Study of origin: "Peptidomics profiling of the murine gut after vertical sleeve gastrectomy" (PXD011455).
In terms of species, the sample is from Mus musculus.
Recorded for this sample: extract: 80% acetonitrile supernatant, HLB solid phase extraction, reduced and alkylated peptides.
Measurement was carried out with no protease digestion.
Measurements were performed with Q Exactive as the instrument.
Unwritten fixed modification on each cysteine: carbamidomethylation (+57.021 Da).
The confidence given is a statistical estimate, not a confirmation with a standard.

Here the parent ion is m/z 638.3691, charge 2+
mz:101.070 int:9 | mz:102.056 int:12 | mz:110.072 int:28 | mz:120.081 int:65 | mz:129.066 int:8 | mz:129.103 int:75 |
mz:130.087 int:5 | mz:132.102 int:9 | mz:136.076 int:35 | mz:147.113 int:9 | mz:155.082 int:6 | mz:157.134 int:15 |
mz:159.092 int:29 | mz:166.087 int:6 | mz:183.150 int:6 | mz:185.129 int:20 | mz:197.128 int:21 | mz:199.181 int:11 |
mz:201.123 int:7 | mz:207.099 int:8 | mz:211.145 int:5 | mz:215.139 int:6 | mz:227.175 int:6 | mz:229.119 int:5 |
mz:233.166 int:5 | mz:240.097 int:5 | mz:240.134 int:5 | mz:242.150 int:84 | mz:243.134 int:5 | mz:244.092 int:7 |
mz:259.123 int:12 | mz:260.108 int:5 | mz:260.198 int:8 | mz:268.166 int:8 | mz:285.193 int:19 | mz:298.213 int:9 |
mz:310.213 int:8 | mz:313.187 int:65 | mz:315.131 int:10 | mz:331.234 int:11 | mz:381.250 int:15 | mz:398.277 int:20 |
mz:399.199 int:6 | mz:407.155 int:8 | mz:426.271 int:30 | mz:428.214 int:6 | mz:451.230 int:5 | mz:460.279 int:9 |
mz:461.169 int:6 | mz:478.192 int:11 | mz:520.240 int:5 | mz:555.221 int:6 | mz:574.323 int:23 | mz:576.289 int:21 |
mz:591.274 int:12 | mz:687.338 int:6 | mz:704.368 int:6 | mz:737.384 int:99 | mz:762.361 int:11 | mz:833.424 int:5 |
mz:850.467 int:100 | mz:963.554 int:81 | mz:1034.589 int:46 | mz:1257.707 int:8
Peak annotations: {"147.11": "y1", "260.20": "y2", "331.23": "y3", "460.28": "y4", "574.32": "y5", "737.38": "y6", "850.47": "y7", "963.55": "y8", "1034.59": "y9", "129.07": "b2", "242.15": "b3", "313.19": "b4", "426.27": "b5", "129.10": "y1-H2O", "130.09": "y1-NH3", "101.07": "a2", "285.19": "a4", "398.28": "a5", "157.13": "internal AL-CO", "185.13": "internal AL", "199.18": "internal LI-CO", "227.18": "internal LI", "244.09": "internal NE", "298.21": "internal LAL", "315.13": "internal NEA", "407.16": "internal YNE", "428.21": "internal NEAL", "478.19": "internal YNEA", "520.24": "internal IYNE", "102.06": "Imm-E", "136.08": "Imm-Y"}
Best match: GALALIYNEALK (prob. 0.99)
Theoretical neutral mass: 1274.7234 Da
Intensity explained: 70%
Protein: Protein S100-A6 (S100a6, P14069)
Location: 78-89
Species: Mus musculus
Precursor neutral mass: 1274.724 Da